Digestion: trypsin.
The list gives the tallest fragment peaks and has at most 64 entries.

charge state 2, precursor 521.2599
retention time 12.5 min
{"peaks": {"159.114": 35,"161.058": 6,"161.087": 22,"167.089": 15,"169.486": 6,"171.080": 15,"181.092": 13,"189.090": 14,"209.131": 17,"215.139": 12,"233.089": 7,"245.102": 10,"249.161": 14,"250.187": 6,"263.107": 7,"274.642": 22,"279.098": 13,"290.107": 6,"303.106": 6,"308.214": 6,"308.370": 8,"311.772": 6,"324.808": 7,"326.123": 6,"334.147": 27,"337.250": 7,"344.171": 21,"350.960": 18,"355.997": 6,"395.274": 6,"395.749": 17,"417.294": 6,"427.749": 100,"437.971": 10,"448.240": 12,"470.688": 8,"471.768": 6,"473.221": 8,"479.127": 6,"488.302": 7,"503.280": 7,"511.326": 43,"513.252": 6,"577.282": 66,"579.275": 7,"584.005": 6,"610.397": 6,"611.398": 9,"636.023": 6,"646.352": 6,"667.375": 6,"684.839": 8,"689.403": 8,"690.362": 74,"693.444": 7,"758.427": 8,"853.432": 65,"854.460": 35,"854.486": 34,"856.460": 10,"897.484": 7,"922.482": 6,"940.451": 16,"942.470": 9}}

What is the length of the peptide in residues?
The peptide is 8 residues long.

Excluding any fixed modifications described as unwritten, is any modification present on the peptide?
Yes. To be listed: carbamidomethylation on C6.

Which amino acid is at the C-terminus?
Arginine, i.e. R.

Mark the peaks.
  171.080 b2-H2O
  189.090 b2
  334.147 b3-H2O
  448.240 y3
  577.282 y4
  690.362 y5
  853.432 y6
  940.451 y7

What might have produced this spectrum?
TSYLEC(+57.02)IR [near certain, 99%]

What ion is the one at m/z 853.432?
The signal at m/z 853.432 is annotated y6: the last 6 residues (YLECIR), charge 1+.

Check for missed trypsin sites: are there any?
None were missed.